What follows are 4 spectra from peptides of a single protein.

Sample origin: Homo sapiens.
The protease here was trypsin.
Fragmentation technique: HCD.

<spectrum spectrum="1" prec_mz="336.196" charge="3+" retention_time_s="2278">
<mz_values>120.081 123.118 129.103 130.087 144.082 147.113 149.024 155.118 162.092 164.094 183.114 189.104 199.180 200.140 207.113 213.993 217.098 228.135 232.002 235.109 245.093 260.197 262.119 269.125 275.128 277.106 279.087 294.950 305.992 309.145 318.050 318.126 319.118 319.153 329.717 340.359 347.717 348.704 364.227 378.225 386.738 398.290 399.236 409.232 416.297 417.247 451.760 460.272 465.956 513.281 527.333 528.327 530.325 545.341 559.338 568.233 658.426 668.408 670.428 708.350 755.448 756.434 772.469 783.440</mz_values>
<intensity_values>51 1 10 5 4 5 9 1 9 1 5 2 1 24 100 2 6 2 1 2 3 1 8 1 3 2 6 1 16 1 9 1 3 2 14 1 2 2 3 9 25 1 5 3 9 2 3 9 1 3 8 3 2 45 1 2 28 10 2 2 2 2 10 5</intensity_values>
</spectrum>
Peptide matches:
- SFNLERIK	99%
Fragment annotation:
| m/z | ion |
|---|---|
| 147.11 | y1 |
| 260.20 | y2 |
| 416.30 | y3 |
| 545.34 | y4 |
| 658.43 | y5 |
| 329.72 | y5++ |
| 772.47 | y6 |
| 386.74 | y6++ |
| 460.27 | y7++ |
| 235.11 | b2 |
| 129.10 | y1-H2O |
| 130.09 | y1-NH3 |
| 398.29 | y3-H2O |
| 200.14 | y3-NH3++ |
| 527.33 | y4-H2O |
| 755.45 | y6-NH3 |
| 378.23 | y6-NH3++ |
| 451.76 | y7-NH3++ |
| 217.10 | b2-H2O |
| 207.11 | a2 |
| 228.14 | NL internal |
| 262.12 | FN internal |
| 399.24 | LER internal |
| 513.28 | NLER internal |
| 120.08 | Imm-F |

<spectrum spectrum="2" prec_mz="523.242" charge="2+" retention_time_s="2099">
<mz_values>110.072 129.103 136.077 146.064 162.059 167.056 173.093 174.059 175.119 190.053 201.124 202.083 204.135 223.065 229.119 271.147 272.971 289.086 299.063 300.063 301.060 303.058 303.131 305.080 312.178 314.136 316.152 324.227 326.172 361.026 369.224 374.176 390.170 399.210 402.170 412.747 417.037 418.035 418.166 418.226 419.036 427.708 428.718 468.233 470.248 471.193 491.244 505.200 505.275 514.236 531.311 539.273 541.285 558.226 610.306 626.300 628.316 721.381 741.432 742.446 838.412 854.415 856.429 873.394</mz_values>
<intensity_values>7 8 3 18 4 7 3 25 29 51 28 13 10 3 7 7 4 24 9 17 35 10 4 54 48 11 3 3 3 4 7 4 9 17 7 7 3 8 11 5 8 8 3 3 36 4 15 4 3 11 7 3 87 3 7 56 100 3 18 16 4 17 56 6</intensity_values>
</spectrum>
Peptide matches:
- [Acetyl]-M[Oxidation]DLSAASHR	99%
Fragment annotation:
| m/z | ion |
|---|---|
| 175.12 | y1 |
| 312.18 | y2 |
| 399.21 | y3 |
| 470.25 | y4 |
| 541.29 | y5 |
| 271.15 | y5++ |
| 628.32 | y6 |
| 856.43 | y8 |
| 428.72 | y8++ |
| 190.05 | b1 |
| 305.08 | b2 |
| 418.17 | b3 |
| 505.20 | b4 |
| 610.31 | y6-H2O |
| 838.41 | y8-H2O |
| 558.23 | b5-H2O |
| 162.06 | a1 |
| 390.17 | a3 |
| 491.24 | precursor-CH4SO++ |
| 514.24 | precursor-H2O++ |
| 201.12 | LS internal |
| 229.12 | DL internal |
| 316.15 | DLS internal |
| 110.07 | Imm-H |

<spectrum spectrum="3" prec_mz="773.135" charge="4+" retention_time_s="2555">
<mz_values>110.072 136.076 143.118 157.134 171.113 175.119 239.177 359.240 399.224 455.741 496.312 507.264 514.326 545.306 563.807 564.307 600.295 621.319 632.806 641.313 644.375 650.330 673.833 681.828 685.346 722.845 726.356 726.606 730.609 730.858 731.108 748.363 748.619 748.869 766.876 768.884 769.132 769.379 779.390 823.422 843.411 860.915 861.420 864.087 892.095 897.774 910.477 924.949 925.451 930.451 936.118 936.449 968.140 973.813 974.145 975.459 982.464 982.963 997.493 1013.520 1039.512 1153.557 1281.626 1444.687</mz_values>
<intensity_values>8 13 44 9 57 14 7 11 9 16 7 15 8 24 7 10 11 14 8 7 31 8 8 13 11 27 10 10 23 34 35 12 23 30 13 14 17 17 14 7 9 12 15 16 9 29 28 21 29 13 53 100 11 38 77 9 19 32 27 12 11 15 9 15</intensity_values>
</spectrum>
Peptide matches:
- VAIDTGYRHIDGAYIYQNEHEVGEAIR	99%
Fragment annotation:
| m/z | ion |
|---|---|
| 175.12 | y1 |
| 359.24 | y3 |
| 545.31 | y5 |
| 644.38 | y6 |
| 910.48 | y8 |
| 455.74 | y8++ |
| 1039.51 | y9 |
| 1153.56 | y10 |
| 1281.63 | y11 |
| 641.31 | y11++ |
| 1444.69 | y12 |
| 722.85 | y12++ |
| 779.39 | y13++ |
| 860.92 | y14++ |
| 924.95 | y16++ |
| 982.46 | y17++ |
| 864.09 | y22+++ |
| 897.77 | y23+++ |
| 936.12 | y24+++ |
| 973.81 | y25+++ |
| 730.61 | y25++++ |
| 997.49 | y26+++ |
| 748.36 | y26++++ |
| 171.11 | b2 |
| 399.22 | b4 |
| 1013.52 | b9 |
| 507.26 | b9++ |
| 563.81 | b10++ |
| 621.32 | b11++ |
| 685.35 | b13++ |
| 766.88 | b14++ |
| 823.42 | b15++ |
| 632.81 | y11-NH3++ |
| 143.12 | a2 |
| 768.88 | precursor-NH3++++ |
| 110.07 | Imm-H |
| 136.08 | Imm-Y |
| 564.31 | b10++ M+1 |
| 730.86 | y25++++ M+1 |
| 731.11 | y25++++ M+2 |
| 748.62 | y26++++ M+1 |
| 748.87 | y26++++ M+2 |
| 769.13 | precursor-NH3++++ M+1 |
| 769.38 | precursor-NH3++++ M+2 |
| 861.42 | y14++ M+1 |
| 925.45 | y16++ M+1 |
| 936.45 | y24+++ M+1 |
| 974.15 | y25+++ M+1 |
| 982.96 | y17++ M+1 |

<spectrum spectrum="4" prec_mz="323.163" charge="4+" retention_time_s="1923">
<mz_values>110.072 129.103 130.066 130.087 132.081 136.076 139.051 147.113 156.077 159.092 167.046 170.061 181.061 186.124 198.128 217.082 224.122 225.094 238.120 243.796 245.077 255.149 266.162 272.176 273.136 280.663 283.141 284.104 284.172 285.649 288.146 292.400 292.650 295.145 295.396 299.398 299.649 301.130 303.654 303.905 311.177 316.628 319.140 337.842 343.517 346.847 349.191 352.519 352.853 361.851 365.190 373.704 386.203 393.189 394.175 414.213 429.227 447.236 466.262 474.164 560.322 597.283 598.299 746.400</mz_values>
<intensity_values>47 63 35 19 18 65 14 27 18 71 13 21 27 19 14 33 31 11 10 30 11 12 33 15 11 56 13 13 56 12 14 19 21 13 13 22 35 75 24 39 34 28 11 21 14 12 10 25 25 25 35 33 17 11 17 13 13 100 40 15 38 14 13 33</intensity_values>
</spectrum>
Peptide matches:
- DENGKWLYHK	99%
Fragment annotation:
| m/z | ion |
|---|---|
| 147.11 | y1 |
| 284.17 | y2 |
| 447.24 | y3 |
| 224.12 | y3++ |
| 560.32 | y4 |
| 280.66 | y4++ |
| 746.40 | y5 |
| 373.70 | y5++ |
| 466.26 | y7++ |
| 311.18 | y7+++ |
| 349.19 | y8+++ |
| 245.08 | b2 |
| 129.10 | y1-H2O |
| 130.09 | y1-NH3 |
| 266.16 | y2-H2O |
| 429.23 | y3-H2O |
| 365.19 | y5-NH3++ |
| 217.08 | a2 |
| 186.12 | GK internal |
| 273.14 | YH-CO internal |
| 301.13 | YH internal |
| 414.21 | LYH internal |
| 110.07 | Imm-H |
| 136.08 | Imm-Y |
| 159.09 | Imm-W |

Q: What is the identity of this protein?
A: Aldo-keto reductase family 1 member D1 (AKR1D1, P51857).

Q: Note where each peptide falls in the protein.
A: MDLSAASHR (1-9), VAIDTGYRHIDGAYIYQNEHEVGEAIR (43-69), DENGKWLYHK (135-144), SFNLERIK (274-281).

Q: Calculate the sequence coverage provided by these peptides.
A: Out of 326 residues, 54; that is 17%.